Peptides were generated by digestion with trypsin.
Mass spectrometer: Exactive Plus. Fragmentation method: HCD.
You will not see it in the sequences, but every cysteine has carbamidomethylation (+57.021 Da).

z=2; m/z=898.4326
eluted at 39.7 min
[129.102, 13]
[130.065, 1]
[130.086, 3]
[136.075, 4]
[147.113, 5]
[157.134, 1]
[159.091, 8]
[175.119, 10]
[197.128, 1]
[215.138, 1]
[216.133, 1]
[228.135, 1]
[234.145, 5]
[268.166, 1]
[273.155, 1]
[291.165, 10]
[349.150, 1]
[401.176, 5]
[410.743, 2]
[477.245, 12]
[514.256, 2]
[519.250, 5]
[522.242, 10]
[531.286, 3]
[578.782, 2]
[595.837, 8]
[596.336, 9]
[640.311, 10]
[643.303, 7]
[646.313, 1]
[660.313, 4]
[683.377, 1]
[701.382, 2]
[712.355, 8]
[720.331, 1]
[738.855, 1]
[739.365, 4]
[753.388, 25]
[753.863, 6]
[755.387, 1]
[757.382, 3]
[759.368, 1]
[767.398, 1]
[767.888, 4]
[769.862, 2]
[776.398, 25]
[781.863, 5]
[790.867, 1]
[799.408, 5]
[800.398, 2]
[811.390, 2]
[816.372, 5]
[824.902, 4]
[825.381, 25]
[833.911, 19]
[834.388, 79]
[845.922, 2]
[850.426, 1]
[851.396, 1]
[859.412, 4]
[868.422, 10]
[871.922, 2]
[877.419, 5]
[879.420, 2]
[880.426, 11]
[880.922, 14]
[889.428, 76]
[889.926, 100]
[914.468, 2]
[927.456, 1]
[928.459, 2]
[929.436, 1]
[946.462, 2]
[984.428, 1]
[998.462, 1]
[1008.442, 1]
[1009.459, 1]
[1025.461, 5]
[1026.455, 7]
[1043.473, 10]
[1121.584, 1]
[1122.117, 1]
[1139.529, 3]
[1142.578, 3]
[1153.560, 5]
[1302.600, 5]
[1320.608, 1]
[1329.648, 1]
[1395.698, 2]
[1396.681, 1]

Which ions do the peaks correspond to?
147.113 is y1 +K, 234.145 is y2 +S, 291.165 is y3 +G, 477.245 is y4 +W, 640.311 is y5 +Y, 753.388 is y6 +I, 868.422 is y7 +D, 1153.560 is y9 +RE, 1395.698 is y11 +LE, 776.398 is y12²⁺ +R, 833.911 is y13²⁺ +D, 401.176 is b3 +EDR, 514.256 is b4 +L, 643.303 is b5 +E, 799.408 is b6 +R, 1043.473 is b8 +ED, 522.242 is b8²⁺, 578.782 is b9²⁺ +I, 660.313 is b10²⁺ +Y, 781.863 is b12²⁺ +WG, 825.381 is b13²⁺ +S, 129.102 is y1-H2O, 130.086 is y1-NH3, 216.133 is y2-H2O, 273.155 is y3-H2O, 851.396 is y7-NH3, 767.398 is y12-H2O²⁺, 767.888 is y12-NH3²⁺, 824.902 is y13-H2O²⁺, 1025.461 is b8-H2O, 1026.455 is b8-NH3, 1139.529 is b9-NH3, 1302.600 is b10-NH3, 816.372 is b13-H2O²⁺, 889.428 is prec-H2O²⁺, 889.926 is prec-NH3²⁺, 136.075 is Y immonium, 159.091 is W immonium

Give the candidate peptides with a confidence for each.
EDRLEREDIYWGSK (prob. 99%)

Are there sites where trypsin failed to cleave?
2 (after R3 and R6).

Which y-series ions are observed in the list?
y1, y2, y3, y4, y5, y6, y7, y9, y11, y12 and y13.

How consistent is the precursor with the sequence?
Theoretical m/z = 898.4341, thus error = -1.7 ppm.